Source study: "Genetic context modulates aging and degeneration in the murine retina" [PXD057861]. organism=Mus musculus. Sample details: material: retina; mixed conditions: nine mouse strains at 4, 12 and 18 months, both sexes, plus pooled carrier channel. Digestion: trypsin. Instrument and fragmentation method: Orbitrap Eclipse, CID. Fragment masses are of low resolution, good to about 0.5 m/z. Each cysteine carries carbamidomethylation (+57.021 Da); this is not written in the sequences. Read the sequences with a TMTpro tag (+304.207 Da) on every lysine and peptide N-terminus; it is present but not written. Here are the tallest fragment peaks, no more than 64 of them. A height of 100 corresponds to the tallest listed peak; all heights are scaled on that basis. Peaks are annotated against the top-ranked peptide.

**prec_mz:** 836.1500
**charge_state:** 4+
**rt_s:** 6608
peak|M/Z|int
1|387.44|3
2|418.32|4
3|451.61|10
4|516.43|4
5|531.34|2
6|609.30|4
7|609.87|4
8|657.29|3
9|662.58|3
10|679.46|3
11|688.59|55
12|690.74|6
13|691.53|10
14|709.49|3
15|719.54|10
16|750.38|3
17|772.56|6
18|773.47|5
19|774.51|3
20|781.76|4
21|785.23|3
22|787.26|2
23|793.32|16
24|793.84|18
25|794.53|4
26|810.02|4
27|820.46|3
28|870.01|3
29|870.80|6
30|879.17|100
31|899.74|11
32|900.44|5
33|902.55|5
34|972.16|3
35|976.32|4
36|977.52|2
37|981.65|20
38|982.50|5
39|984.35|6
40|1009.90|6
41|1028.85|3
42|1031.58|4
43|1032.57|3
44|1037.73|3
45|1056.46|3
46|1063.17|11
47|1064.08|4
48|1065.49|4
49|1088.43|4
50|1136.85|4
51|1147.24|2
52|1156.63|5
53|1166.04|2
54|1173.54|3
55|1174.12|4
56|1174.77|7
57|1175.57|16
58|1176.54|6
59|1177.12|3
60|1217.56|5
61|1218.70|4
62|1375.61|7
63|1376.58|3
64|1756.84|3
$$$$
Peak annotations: 719.54 y6 | 1375.61 y12 | 688.59 y12^2+ | 793.84 y14^2+ | 899.74 y16^2+ | 981.65 y17^2+ | 1063.17 y18^2+ | 418.32 b1 | 902.55 b5 | 451.61 b5^2+ | 1031.58 b6 | 1217.56 b8 | 1756.84 b12 | 879.17 b12^2+ | 1174.12 b18-H2O^2+ | 1218.70 b8 M+1 | 1376.58 y12 M+1
Peptide: LLNQEEGEYYNVPIPEGDEEGNMELR
Confidence: near certain, 99%
Modifications: only the fixed ones
Chemical formula: C138[13C]7H222N34[15N]2O52S
Calculated monoisotopic mass: 3340.5730 Da
Bond coverage: 9 of 25
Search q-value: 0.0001
Organism: Mus musculus
Residues the ladder does not order: L2-E5, G7-E8, N11-V12, P13-I14, P15-E20, G21-R26